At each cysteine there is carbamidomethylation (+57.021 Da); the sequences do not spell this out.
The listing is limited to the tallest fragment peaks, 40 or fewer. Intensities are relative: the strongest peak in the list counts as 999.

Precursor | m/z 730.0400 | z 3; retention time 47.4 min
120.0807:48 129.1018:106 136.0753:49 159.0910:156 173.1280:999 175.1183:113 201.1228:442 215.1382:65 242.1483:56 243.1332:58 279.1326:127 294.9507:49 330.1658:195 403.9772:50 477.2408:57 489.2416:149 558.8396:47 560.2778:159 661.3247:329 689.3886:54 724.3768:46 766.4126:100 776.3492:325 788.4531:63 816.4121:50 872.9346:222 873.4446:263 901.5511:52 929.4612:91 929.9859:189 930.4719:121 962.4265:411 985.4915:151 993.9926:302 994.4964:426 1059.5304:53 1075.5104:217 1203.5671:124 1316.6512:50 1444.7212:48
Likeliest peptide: [Carbamyl]-QVDGKTIKAQIWDTAGQER via the M+1 peak (prob. 90%)
Molecular formula: C93H151N29O32; Monoisotopic mass: 2186.1080 Da; Bonds covered: 8 of 18; Precursor neutral mass: 2187.098 Da (M+1 peak)
Identified fragments: 159.0910 = imm(W) | 175.1183 = y1+ | 489.2416 = y4+ | 560.2778 = y5+ | 661.3247 = y6+ | 776.3492 = y7+ | 962.4265 = y8+ | 1075.5104 = y9+ | 1203.5671 = y10+

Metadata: Species sampled: Homo sapiens. Fragmented using HCD.